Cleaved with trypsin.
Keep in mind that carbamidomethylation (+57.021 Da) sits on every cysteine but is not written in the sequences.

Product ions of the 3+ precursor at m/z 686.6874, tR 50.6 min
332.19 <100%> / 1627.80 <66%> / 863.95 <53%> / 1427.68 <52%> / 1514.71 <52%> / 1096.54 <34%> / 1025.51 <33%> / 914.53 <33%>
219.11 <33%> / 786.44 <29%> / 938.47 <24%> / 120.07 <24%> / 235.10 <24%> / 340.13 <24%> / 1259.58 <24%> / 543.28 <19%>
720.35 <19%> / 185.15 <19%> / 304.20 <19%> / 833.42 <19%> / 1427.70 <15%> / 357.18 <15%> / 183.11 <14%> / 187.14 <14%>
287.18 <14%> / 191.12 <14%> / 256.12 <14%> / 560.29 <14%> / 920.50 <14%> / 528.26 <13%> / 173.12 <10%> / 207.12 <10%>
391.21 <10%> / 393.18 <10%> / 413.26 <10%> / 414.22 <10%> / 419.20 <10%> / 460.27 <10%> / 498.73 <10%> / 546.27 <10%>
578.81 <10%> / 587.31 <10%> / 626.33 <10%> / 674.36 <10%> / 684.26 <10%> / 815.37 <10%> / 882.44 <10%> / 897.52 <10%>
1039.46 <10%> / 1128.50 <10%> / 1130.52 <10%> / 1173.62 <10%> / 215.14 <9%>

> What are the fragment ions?
a_2 at 191.12; b_2 at 219.11; a_3 at 304.20; int AYAS at 393.18; b_4-H2O at 413.26; y_16²⁺ at 863.95; y_17²⁺ at 920.50; y_8 at 938.47; y_9 at 1025.51; y_10 at 1096.54; y_11 at 1259.58; y_13 at 1427.70; y_14 at 1514.71; y_15 at 1627.80

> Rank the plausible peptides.
AFIVLSPAYASHDPEALTR (0.99)